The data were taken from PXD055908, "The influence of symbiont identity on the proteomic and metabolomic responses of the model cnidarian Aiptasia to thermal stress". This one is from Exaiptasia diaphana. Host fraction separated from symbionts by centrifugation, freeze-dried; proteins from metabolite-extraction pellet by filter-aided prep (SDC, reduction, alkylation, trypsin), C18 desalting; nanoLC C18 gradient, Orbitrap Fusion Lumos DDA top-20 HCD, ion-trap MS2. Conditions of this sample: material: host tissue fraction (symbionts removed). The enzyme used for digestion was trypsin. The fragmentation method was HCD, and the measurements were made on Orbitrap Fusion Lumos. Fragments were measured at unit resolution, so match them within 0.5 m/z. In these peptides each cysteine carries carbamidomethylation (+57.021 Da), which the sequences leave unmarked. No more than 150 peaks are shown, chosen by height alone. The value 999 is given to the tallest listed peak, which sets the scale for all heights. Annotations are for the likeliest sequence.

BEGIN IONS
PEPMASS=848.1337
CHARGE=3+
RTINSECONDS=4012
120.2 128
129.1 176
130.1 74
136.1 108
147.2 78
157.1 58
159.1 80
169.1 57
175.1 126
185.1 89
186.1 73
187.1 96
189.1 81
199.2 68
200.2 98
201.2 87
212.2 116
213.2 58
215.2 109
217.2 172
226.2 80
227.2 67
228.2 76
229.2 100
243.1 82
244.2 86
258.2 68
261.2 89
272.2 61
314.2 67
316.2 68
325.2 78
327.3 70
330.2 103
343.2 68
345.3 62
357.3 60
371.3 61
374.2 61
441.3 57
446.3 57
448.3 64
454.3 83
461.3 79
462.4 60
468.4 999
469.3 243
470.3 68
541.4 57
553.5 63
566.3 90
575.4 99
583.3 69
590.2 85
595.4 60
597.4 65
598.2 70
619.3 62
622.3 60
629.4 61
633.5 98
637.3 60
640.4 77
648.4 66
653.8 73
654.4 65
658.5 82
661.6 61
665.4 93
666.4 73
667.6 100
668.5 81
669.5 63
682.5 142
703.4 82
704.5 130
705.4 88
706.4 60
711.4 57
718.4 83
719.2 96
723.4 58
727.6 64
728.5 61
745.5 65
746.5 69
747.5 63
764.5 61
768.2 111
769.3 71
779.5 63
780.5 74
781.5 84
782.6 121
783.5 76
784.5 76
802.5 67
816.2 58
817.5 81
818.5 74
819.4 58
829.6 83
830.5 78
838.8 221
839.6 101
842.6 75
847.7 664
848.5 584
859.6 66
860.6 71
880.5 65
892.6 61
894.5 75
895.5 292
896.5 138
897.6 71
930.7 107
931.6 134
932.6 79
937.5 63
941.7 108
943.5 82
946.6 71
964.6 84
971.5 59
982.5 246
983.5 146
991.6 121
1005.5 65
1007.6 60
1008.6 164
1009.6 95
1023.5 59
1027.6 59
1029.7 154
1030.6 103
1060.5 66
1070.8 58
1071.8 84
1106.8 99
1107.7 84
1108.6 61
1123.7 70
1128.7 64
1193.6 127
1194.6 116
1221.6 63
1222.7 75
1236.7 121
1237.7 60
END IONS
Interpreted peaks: y1-H2O at 157.1, y1 at 175.1, b2 at 226.2, y3 at 371.3, y4 at 468.4, y4 M+1 at 469.3, y5-NH3 at 566.3, y5 at 583.3, y6-NH3 at 665.4, y6 at 682.5, b14++ at 718.4, b15++ at 768.2, y7 at 781.5, b8 at 782.6, b8 M+1 at 783.5, y8 or b9 at 895.5, b10 at 982.5, b10 M+1 at 983.5, y9-NH3 at 991.6, y9 at 1008.6, y9 M+1 at 1009.6, y10 at 1107.7, y10 M+1 at 1108.6, b12 at 1193.6, b12 M+1 at 1194.6, y11 at 1236.7, y11 M+1 at 1237.7
Candidate peptides: {"KPGDLGVDISPNIEVLNVVDPPVR": 0.99}
Modified residues: none; Elemental formula: C113H188N30O36; Calculated mass: 2541.3803 Da; Mass error: -0.4 ppm; Share of listed intensity explained: 27%; Bond coverage: 13 of 23; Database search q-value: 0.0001; Protein's organism: Exaiptasia diaphana